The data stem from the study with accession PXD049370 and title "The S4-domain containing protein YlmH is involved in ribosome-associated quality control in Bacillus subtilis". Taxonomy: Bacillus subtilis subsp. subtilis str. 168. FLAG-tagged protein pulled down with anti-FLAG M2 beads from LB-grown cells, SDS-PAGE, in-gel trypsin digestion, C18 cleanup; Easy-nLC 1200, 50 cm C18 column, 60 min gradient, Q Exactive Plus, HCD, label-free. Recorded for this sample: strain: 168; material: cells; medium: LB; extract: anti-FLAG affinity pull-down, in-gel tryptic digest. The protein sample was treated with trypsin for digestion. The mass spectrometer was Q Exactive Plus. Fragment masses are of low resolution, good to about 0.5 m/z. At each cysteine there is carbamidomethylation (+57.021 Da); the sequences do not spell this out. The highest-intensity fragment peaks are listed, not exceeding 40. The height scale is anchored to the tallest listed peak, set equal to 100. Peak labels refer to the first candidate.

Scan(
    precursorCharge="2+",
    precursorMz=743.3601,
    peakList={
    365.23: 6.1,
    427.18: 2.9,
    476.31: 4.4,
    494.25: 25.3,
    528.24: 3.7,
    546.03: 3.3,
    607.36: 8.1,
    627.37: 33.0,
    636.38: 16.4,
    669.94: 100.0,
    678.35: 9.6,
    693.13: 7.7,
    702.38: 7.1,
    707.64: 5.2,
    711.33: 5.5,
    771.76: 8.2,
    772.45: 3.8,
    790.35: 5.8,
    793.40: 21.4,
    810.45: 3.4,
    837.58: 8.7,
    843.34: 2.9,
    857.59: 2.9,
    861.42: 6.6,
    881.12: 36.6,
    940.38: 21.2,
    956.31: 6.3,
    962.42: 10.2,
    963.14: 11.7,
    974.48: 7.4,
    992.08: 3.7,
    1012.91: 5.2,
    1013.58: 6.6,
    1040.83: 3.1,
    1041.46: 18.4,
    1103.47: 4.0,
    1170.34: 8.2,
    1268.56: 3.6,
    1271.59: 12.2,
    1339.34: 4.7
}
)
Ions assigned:
y3 365.23
y4 494.25
y5 607.36
y6 678.35
y7 793.40
y8 940.38
y9 1041.46
y10 1170.34
y11 1271.59
y11++ 636.38
b11 1268.56
y4-H2O 476.31
y11-H2O++ 627.37
b4-H2O 427.18
b5-H2O 528.24
b7-H2O 790.35
b8-H2O 861.42
b9-H2O 974.48
b10-H2O 1103.47
Candidates, best first:
  TLTETFDAIEM[+15.9949]AK | 99%
Modified residues: oxidation on M11 | Formula: C64H104N14O24S | Calculated mass: 1484.7069 Da | Mass error: -0.8 ppm | Observed mass: 1484.706 Da | Order not fixed by the main ion series: T1-L2, A12-K13